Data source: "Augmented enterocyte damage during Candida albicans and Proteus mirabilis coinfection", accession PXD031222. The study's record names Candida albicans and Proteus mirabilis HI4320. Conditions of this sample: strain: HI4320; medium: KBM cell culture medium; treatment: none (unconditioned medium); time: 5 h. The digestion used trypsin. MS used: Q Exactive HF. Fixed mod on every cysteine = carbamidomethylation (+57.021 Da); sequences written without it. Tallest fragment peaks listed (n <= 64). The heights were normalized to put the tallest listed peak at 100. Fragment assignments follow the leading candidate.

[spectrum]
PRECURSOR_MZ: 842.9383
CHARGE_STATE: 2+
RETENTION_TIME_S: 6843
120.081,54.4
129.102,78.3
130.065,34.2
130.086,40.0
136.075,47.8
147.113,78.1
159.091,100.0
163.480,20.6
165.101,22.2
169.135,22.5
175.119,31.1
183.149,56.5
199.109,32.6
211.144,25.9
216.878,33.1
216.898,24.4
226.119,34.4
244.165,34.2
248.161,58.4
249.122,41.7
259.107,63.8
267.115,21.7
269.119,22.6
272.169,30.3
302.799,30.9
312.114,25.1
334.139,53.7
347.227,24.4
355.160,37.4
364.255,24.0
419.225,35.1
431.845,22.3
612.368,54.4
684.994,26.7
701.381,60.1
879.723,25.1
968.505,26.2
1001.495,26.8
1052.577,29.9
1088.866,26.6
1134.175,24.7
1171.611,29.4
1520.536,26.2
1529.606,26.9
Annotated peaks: y1 +K 147.113, y2 +T 248.161, y3 +V 347.227, y6 +PEQ 701.381, y9 +HLT 1052.577, b3 +EFG 334.139, y1-H2O 129.102, y1-NH3 130.086, b2-H2O 259.107, a2 249.122, int PEQ 355.160, F immonium 120.081, W immonium 159.091
Sequence: EFGLWHLTPEQVTK 0.90
Modifications: none; Elemental formula: C79H117N19O22; Precursor error: -0.0 ppm; Backbone bonds with an ion: 6 of 13; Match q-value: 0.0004; From protein: Small ribosomal subunit biogenesis GTPase RsgA (rsgA, B4F1Z6); Position in protein: 275-288; Taxon: Proteus mirabilis; Precursor neutral mass: 1683.862 Da; Residues the ladder does not order: E1-G3, L4-W5, H6-T8, P9-Q11